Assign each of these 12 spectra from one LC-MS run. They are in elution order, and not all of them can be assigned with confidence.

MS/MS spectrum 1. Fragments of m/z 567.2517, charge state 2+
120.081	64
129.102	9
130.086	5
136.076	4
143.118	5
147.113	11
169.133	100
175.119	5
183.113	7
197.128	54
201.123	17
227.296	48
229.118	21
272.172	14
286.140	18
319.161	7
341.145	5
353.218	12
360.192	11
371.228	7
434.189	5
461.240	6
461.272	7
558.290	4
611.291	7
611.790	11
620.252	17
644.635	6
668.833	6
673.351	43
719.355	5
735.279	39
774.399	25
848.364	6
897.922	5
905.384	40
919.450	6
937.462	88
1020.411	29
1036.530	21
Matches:
- LDGLDGEDGDK (0.99)
Precursor mass error: +0.4 ppm
Protein's organism: Homo sapiens
Peptide ends: one end was not made by the enzyme
Ions assigned: 129.102 y1-H2O | 130.086 y1-NH3 | 147.113 y1 | 201.123 a2 | 229.118 b2 | 286.140 b3 | 319.161 y3 | 434.189 y4 | 620.252 y6 | 735.279 y7 | 848.364 y8 | 905.384 y9 | 1020.411 y10

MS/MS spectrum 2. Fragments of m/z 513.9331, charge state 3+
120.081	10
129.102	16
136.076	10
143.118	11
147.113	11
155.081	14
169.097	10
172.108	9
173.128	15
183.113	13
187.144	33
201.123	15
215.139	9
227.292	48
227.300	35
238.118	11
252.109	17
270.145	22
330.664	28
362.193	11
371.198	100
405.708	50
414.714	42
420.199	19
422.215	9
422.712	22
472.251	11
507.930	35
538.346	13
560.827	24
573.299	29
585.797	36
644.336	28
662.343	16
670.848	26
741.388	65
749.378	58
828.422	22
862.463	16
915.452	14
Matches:
- QAGLGNHLSGSERLT (0.90)
Precursor mass error: -1.7 ppm
Protein's organism: Homo sapiens
Peptide ends: one end was not made by the enzyme
Ions assigned: 172.108 a2 | 215.139 y2-H2O | 330.664 b7-H2O²⁺ | 422.215 int LGNH | 507.930 precursor-H2O³⁺ | 585.797 y11²⁺ | 644.336 y6-H2O | 662.343 y6 | 670.848 y13²⁺ | 749.378 y7 | 862.463 y8

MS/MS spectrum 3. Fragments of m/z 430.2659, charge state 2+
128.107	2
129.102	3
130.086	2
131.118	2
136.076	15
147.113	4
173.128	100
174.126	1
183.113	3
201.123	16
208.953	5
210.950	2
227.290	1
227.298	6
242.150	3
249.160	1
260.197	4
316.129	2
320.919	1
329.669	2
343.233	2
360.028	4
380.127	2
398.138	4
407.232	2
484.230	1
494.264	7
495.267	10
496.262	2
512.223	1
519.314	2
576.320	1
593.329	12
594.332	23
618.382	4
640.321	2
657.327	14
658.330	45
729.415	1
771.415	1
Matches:
- LQVALTSK (0.55)
Ions assigned: 129.102 y1-H2O | 130.086 y1-NH3 | 147.113 y1 | 242.150 b2 | 519.314 y5 | 618.382 y6 | 729.415 y7-NH3

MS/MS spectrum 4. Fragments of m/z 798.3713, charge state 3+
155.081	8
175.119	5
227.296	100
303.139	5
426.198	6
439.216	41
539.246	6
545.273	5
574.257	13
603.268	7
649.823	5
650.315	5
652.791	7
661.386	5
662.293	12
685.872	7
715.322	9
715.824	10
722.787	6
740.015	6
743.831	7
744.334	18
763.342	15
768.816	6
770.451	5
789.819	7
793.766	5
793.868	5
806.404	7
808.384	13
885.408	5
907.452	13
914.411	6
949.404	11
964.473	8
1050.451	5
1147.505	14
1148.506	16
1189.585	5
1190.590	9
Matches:
- TGPP[+15.9949]GP[+15.9949]P[+15.9949]GVVGPQGPTGETGPM[+15.9949]GER (0.55)
- TGPP[+15.9949]GP[+15.9949]P[+15.9949]GVVGPQGPTGETGP[+15.9949]MGER (0.10)
- TGP[+15.9949]P[+15.9949]GPP[+15.9949]GVVGPQGPTGETGPM[+15.9949]GER (0.05)
Ions assigned, taking the likeliest candidate: 175.119 y1 | 303.139 y5²⁺ | 426.198 b5 | 539.246 b6 | 574.257 y11²⁺ | 662.293 y6 | 715.322 y14²⁺ | 715.824 y14²⁺ 13C | 743.831 y15²⁺ | 763.342 y7 | 808.384 b9 | 885.408 y9-CH4SO | 907.452 b10 | 949.404 y9 | 964.473 b11 | 1050.451 y10 | 1147.505 y11 | 1148.506 y11 13C | 1189.585 b13

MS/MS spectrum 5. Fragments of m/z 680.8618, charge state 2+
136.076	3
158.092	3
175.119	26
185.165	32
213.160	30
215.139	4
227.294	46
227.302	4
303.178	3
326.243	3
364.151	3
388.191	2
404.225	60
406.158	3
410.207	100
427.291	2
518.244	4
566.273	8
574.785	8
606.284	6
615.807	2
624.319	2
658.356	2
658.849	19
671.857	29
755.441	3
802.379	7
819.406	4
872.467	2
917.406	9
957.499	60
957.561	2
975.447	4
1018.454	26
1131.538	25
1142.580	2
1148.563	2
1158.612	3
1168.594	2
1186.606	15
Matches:
- LVITDGRSDTQR (0.99)
Precursor mass error: -1.2 ppm
Protein's organism: Homo sapiens
Peptide ends: one end was not made by the enzyme
Ions assigned: 158.092 y1-NH3 | 175.119 y1 | 185.165 a2 | 213.160 b2 | 215.139 int IT | 303.178 y2 | 326.243 b3 | 404.225 y3 | 410.207 y7²⁺ | 427.291 b4 | 518.244 y9²⁺ | 566.273 y10-NH3²⁺ | 574.785 y10²⁺ | 606.284 y5 | 615.807 y11-NH3²⁺ | 624.319 y11²⁺ | 671.857 precursor-H2O²⁺ | 755.441 b7 | 802.379 y7-NH3 | 819.406 y7 | 917.406 y8-NH3 | 957.499 b9 | 1018.454 y9-NH3 | 1131.538 y10-NH3 | 1148.563 y10 | 1158.612 a11 | 1168.594 b11-H2O | 1186.606 b11

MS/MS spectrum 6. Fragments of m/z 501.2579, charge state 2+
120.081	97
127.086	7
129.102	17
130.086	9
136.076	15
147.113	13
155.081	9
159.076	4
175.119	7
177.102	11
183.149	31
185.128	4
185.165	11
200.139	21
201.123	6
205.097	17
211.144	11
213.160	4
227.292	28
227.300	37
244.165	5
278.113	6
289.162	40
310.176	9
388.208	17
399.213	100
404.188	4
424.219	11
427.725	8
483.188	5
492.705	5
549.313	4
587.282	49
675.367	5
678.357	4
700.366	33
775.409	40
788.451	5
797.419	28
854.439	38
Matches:
- FGPIYNYK (0.99)
Precursor mass error: -0.6 ppm
Protein's organism: Homo sapiens
Peptide ends: one end was not made by the enzyme
Ions assigned: 120.081 F immonium | 127.086 int GP-CO | 129.102 y1-H2O | 130.086 y1-NH3 | 136.076 Y immonium | 147.113 y1 | 155.081 int GP | 177.102 a2 | 183.149 int PI-CO | 205.097 b2 | 211.144 int PI | 278.113 int YN | 310.176 y2 | 399.213 y6²⁺ | 424.219 y3 | 427.725 y7²⁺ | 587.282 y4 | 700.366 y5 | 797.419 y6 | 854.439 y7

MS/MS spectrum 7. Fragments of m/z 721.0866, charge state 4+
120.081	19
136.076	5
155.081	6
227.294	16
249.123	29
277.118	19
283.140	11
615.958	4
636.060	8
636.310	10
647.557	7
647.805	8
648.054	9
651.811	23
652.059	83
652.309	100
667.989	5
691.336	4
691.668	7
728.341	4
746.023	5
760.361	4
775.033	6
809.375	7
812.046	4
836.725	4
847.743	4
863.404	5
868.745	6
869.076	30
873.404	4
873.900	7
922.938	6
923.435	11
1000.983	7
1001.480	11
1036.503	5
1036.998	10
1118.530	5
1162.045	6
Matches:
- FEPGQSYAGVVQ[+0.9840]YSHSQM[+15.9949]QEHVSLR (0.40)
- FEPGQSYAGVVQYSHSQM[+15.9949]Q[+0.9840]EHVSLR (0.25)
- FEPGQSYAGVVQYSHSQ[+0.9840]M[+15.9949]QEHVSLR (0.20)
Protein's organism: Homo sapiens
Ions assigned, taking the likeliest candidate: 120.081 F immonium | 136.076 Y immonium | 249.123 a2 | 277.118 b2 | 283.140 int PGQ | 615.958 y15³⁺ | 652.059 y23⁴⁺ | 652.309 y23⁴⁺ 13C | 667.989 y17³⁺ | 691.668 y18³⁺ | 746.023 y19³⁺ | 775.033 y20³⁺ | 809.375 y13²⁺ | 836.725 y22³⁺ | 869.076 y23³⁺ | 873.900 y14²⁺ | 923.435 y15²⁺ | 1001.480 y17²⁺ | 1036.998 y18²⁺ | 1118.530 y19²⁺ | 1162.045 y20²⁺

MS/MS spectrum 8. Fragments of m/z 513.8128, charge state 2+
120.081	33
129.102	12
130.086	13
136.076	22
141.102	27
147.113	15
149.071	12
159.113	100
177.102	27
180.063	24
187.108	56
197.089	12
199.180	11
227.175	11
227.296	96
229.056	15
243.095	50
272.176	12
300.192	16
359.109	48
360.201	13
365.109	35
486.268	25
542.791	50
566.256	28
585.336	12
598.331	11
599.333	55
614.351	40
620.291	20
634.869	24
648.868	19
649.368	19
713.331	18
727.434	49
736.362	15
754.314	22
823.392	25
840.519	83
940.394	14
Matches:
- VSLAEKVIPA (0.30)
Ions assigned: 159.113 a2 | 187.108 b2 | 300.192 b3 | 727.434 b7 | 840.519 b8

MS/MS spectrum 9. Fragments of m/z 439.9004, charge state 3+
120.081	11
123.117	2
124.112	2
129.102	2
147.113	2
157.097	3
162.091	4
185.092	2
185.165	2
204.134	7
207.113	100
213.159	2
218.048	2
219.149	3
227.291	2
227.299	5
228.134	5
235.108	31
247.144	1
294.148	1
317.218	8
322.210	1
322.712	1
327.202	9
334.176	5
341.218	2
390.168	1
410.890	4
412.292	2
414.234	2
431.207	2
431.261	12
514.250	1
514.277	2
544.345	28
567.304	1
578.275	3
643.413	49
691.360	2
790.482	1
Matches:
- SPTDILLFHM[+15.9949]K (0.90)
Precursor mass error: -0.4 ppm
Protein's organism: Homo sapiens
Peptide ends: one end was not made by the enzyme
Ions assigned: 120.081 F immonium | 129.102 y1-H2O | 147.113 y1 | 157.097 a2 | 185.092 b2 | 294.148 y2 | 410.890 y10³⁺ | 431.207 y3 | 514.250 b5 | 514.277 y4-CH4SO | 567.304 y9²⁺ | 578.275 y4 | 691.360 y5

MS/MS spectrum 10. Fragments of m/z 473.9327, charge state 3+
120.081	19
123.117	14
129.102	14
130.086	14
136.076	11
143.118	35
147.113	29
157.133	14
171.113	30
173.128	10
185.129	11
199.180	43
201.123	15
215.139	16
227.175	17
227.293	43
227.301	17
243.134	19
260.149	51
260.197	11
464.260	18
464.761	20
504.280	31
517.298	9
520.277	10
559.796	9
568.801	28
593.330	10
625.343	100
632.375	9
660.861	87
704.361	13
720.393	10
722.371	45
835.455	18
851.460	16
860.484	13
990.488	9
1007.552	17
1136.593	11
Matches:
- VALEFLDRESIK (0.99)
Precursor mass error: -0.5 ppm
Peptide ends: one end was not made by the enzyme
Ions assigned: 120.081 F immonium | 129.102 y1-H2O | 130.086 y1-NH3 | 143.118 a2 | 147.113 y1 | 157.133 int AL-CO | 171.113 b2 | 173.128 int SI-CO | 185.129 int AL | 201.123 int SI | 215.139 int LE-CO | 243.134 int LE | 260.197 y2 | 504.280 y8²⁺ | 559.796 y9-H2O²⁺ | 568.801 y9²⁺ | 625.343 y10²⁺ | 632.375 y5 | 660.861 y11²⁺ | 860.484 y7 | 1007.552 y8 | 1136.593 y9

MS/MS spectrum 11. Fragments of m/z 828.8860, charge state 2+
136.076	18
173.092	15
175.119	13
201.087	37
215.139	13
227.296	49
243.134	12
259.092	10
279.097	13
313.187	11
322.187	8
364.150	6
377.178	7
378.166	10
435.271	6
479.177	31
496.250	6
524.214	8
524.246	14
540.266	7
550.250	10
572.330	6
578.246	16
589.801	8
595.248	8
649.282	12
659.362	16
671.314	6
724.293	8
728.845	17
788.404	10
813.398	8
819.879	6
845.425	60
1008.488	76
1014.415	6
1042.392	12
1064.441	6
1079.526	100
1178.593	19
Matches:
- AEYDVAYGESHLFR (0.99)
Precursor mass error: -0.3 ppm
Protein's organism: Homo sapiens
Peptide ends: one end was not made by the enzyme
Ions assigned: 136.076 Y immonium | 173.092 a2 | 175.119 y1 | 201.087 b2 | 279.097 int YD | 322.187 y2 | 364.150 b3 | 378.166 int YDV | 435.271 y3 | 479.177 b4 | 540.266 y9²⁺ | 550.250 a5 | 572.330 y4 | 578.246 b5 | 589.801 y10²⁺ | 649.282 b6 | 659.362 y5 | 728.845 y12²⁺ | 788.404 y6 | 819.879 precursor-H2O²⁺ | 845.425 y7 | 1008.488 y8 | 1079.526 y9 | 1178.593 y10

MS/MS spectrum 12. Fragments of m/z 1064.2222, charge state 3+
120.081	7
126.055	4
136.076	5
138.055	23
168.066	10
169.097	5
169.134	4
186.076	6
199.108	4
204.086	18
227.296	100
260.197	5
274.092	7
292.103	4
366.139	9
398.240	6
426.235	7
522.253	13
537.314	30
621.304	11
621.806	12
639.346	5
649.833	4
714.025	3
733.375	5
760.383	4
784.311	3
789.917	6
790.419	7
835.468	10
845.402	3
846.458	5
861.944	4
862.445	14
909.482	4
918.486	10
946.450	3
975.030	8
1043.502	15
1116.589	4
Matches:
- SGLPAPWISLRGDDTGVLLPTPGEAQDADLK as its M+1 isotope (0.90)
Protein's organism: Homo sapiens
Ions assigned: 260.197 y2 | 398.240 a5 | 426.235 b5 | 522.253 y10²⁺ | 621.304 y12²⁺ | 621.806 y12²⁺ 13C | 733.375 b14²⁺ | 760.383 y7 | 861.944 b17²⁺ | 862.445 b17²⁺ 13C | 909.482 b9 | 918.486 b18²⁺ | 946.450 y9 | 975.030 b19²⁺ | 1043.502 y10

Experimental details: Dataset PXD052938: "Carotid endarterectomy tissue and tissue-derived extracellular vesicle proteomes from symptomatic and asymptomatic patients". The sample comes from Homo sapiens. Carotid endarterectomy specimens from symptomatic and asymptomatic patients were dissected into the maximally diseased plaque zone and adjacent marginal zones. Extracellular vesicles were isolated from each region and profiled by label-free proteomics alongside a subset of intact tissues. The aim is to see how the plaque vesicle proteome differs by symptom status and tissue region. Protein digestion was performed with trypsin. Instrument = Orbitrap Exploris 480; fragmentation = HCD.